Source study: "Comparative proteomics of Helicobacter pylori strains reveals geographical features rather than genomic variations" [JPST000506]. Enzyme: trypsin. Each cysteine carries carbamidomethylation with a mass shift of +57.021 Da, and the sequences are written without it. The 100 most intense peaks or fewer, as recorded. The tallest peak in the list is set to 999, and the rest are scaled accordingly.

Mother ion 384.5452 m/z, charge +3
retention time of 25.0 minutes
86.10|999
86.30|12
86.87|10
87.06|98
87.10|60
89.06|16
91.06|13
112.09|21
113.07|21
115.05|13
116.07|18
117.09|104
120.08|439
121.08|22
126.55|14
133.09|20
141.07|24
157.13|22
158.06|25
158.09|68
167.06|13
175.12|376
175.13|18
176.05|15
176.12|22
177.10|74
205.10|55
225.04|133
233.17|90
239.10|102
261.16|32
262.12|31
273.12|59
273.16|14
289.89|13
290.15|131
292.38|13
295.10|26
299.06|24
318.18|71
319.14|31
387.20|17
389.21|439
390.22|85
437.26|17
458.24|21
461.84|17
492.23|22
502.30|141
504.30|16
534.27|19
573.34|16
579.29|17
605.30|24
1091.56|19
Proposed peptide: IFGFNALVDR
Match probability: 0.99
Modifications: none
Precursor mass error: +0.2 ppm
Intensity explained: 78%
Bond coverage: 7 of 9
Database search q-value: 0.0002
Protein's organism: Helicobacter pylori
Observed mass: 1150.614 Da
Annotated peaks: imm. L/I = 86.10 | imm. N = 87.06 | imm. R-NH3 = 112.09 | imm. F = 120.08 | imm. F iso1 = 121.08 | y1-NH3+ = 158.09 | y1+ = 175.12 | y1+ iso1 = 176.12 | internal-FG-CO = 177.10 | internal-FG = 205.10 | a2+ = 233.17 | b2+ = 261.16 | internal-FN = 262.12 | y2-NH3+ = 273.12 | y2+ = 290.15 | b3+ = 318.18 | internal-GFN = 319.14 | y3+ = 389.21 | y3+ iso1 = 390.22 | y4+ = 502.30 | y5+ = 573.34 | b5+ = 579.29